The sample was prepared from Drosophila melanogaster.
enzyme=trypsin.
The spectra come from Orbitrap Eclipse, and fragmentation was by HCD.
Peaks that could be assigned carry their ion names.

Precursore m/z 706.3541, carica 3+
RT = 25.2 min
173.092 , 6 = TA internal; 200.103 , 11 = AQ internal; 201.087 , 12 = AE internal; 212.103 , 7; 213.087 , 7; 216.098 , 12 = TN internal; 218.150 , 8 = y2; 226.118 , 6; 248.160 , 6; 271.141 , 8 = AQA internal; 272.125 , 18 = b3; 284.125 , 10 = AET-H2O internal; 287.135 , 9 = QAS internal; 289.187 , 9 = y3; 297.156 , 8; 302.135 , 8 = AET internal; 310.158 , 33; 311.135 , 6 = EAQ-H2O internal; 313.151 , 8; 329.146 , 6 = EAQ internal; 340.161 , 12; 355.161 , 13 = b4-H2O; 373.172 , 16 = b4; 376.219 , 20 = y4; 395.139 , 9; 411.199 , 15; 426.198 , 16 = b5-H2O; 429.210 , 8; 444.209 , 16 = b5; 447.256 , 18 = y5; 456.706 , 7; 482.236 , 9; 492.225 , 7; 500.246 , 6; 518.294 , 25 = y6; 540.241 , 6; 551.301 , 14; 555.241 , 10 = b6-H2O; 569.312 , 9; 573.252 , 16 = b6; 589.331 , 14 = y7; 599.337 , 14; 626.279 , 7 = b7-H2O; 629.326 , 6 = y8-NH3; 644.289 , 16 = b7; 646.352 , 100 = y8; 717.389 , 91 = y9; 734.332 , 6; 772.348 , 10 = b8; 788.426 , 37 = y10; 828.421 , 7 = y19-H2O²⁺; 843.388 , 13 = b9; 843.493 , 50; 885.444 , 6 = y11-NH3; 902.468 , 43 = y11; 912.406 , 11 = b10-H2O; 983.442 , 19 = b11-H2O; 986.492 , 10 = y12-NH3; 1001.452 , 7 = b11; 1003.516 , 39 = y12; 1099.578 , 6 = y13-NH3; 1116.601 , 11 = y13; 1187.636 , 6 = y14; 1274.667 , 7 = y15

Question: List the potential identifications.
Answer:
1. AAETAEAQASALTNAAGAAASAAK | near certain, 99%

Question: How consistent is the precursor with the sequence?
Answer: Using the theoretical m/z of 706.3538, one obtains an error of +0.4 ppm.